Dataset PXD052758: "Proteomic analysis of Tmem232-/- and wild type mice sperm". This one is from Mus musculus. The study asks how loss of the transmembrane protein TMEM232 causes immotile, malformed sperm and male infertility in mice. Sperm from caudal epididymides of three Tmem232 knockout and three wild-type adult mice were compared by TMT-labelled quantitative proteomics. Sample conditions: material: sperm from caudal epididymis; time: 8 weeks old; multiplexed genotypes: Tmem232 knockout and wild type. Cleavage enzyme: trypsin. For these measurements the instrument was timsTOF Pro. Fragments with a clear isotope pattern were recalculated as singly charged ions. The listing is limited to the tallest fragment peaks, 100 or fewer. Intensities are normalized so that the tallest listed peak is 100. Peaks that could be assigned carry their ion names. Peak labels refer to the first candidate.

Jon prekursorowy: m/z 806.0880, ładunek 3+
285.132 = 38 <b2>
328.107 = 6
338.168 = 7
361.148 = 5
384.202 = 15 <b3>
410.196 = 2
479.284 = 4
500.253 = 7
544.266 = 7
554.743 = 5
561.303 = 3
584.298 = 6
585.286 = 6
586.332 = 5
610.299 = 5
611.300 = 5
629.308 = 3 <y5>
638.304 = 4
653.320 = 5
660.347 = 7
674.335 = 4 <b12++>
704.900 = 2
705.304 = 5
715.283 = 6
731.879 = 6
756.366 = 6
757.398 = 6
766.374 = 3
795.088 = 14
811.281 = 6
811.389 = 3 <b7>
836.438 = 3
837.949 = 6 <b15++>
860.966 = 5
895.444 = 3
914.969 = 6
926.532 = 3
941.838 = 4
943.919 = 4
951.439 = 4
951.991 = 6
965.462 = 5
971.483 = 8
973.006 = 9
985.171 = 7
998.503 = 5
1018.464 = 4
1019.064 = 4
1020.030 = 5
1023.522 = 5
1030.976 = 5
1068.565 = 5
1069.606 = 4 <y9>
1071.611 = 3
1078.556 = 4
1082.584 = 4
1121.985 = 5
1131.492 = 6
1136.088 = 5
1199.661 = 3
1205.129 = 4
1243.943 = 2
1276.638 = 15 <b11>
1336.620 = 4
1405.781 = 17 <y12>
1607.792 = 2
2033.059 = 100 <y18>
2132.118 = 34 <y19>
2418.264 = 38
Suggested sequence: FHVPAMQTVHQALLTLYAYGR [90%]
Mods: none
Formula: C112H170N30O28S
Explained intensity: 43%
Backbone bonds with an ion: 8 of 20
Source protein: Actin-like 11 (Actl11, Q9D5V1)
Residues: 970-990
Protein's organism: Mus musculus
Neutral mass: 2415.242 Da
Order not shown by the fragments: F1-H2, P4-Q7, T8-V9, H10-Q11, L13-T15, Y17-R21